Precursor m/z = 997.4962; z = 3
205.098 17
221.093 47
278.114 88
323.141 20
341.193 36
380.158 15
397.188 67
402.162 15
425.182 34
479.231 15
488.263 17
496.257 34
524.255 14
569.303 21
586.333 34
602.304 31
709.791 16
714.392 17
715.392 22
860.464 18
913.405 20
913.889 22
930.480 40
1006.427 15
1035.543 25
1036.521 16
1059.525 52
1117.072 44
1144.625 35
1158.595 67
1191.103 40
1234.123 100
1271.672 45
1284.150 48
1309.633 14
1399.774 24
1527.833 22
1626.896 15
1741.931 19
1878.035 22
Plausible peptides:
  GYGFVSFYNDVDVQKIVESQINFHGK | 0.99
Monoisotopic mass: 2989.4610 Da
Mass error: +1.9 ppm
Cleavages seen: 18 of 25
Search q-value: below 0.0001
Protein match: Deleted in azoospermia-like (Dazl, Q64368)
Taxon: Mus musculus
Residues the ladder does not order: G1-Y2, S6-F7, N9-V11, S19-Q20, H24-K26
Marked peaks:
205.098 17 internal-GF
221.093 47 b2+
278.114 88 b3+
323.141 20 unassigned
341.193 36 y3+
380.158 15 unassigned
397.188 67 a4+
402.162 15 unassigned
425.182 34 b4+
479.231 15 unassigned
488.263 17 y4+
496.257 34 a5+
524.255 14 b5+
569.303 21 unassigned
586.333 34 unassigned
602.304 31 y5+
709.791 16 unassigned
714.392 17 unassigned
715.392 22 y6+
860.464 18 unassigned
913.405 20 unassigned
913.889 22 unassigned
930.480 40 y8+
1006.427 15 unassigned
1035.543 25 y18++
1036.521 16 unassigned
1059.525 52 y9+
1117.072 44 y19++
1144.625 35 unassigned
1158.595 67 y10+
1191.103 40 unassigned
1234.123 100 y21++
1271.672 45 y11+
1284.150 48 unassigned
1309.633 14 unassigned
1399.774 24 y12+
1527.833 22 y13+
1626.896 15 y14+
1741.931 19 y15+
1878.035 22 unassigned

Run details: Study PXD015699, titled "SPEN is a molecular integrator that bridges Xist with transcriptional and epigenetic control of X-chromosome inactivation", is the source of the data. Sample from Mus musculus. Experimental condition: material: nuclear extract; extract: GFP-trap immunoprecipitate. Proteolytic enzyme: trypsin. The instrument in this experiment was Q Exactive HF-X; ions were fragmented by HCD.